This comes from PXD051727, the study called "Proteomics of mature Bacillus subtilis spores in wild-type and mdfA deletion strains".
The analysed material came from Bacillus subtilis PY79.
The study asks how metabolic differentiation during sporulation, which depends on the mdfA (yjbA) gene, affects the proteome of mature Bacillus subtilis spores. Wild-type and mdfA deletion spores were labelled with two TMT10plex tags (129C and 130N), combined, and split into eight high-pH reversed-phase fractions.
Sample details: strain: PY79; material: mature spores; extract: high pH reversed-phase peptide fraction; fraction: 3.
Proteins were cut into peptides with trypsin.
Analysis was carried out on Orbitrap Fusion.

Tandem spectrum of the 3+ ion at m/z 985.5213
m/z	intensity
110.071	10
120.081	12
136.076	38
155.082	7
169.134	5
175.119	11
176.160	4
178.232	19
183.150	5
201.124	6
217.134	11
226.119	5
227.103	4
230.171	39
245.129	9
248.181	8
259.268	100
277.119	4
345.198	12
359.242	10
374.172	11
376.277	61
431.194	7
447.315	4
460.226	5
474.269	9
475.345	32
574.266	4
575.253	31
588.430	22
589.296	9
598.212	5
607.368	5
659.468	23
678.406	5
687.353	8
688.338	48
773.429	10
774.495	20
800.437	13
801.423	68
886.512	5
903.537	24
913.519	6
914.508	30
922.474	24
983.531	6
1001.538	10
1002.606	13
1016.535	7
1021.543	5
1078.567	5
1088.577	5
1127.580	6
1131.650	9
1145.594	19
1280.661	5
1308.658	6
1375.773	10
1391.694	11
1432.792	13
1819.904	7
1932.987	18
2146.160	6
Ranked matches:
1. [TMT6plex]-N[Deamidated]DDIIISSGYTIGPFEVEDALVK[TMT6plex] [0.99]
Theoretical neutral mass: 2953.5578 Da
Explained intensity: 67%
Protein match: Uncharacterized acyl--CoA ligase YtcI (ytcI, C0SPB0)
Protein positions: 417-439
Peak labels:
110.071	10	n/a
120.081	12	F immonium
136.076	38	Y immonium
155.082	7	int(GP)
169.134	5	n/a
175.119	11	n/a
176.160	4	n/a
178.232	19	n/a
183.150	5	n/a
201.124	6	int(IS)
217.134	11	int(PF-CO)
226.119	5	n/a
227.103	4	n/a
230.171	39	cleaved tag
245.129	9	int(PF)
248.181	8	n/a
259.268	100	n/a
277.119	4	int(FE)
345.198	12	b1
359.242	10	n/a
374.172	11	int(PFE)
376.277	61	y1
431.194	7	int(GPFE)
447.315	4	n/a
460.226	5	b2
474.269	9	n/a
475.345	32	y2
574.266	4	n/a
575.253	31	b3
588.430	22	y3
589.296	9	n/a
598.212	5	n/a
607.368	5	n/a
659.468	23	y4
678.406	5	n/a
687.353	8	n/a
688.338	48	b4
773.429	10	a5
774.495	20	y5
800.437	13	n/a
801.423	68	b5
886.512	5	y6-NH3
903.537	24	y6
913.519	6	n/a
914.508	30	b6
922.474	24	n/a
983.531	6	b7-H2O
1001.538	10	b7
1002.606	13	y7
1016.535	7	n/a
1021.543	5	n/a
1078.567	5	n/a
1088.577	5	b8
1127.580	6	b9-H2O
1131.650	9	y8
1145.594	19	b9
1280.661	5	a10
1308.658	6	b10
1375.773	10	y10
1391.694	11	b11-H2O
1432.792	13	y11
1819.904	7	n/a
1932.987	18	n/a
2146.160	6	n/a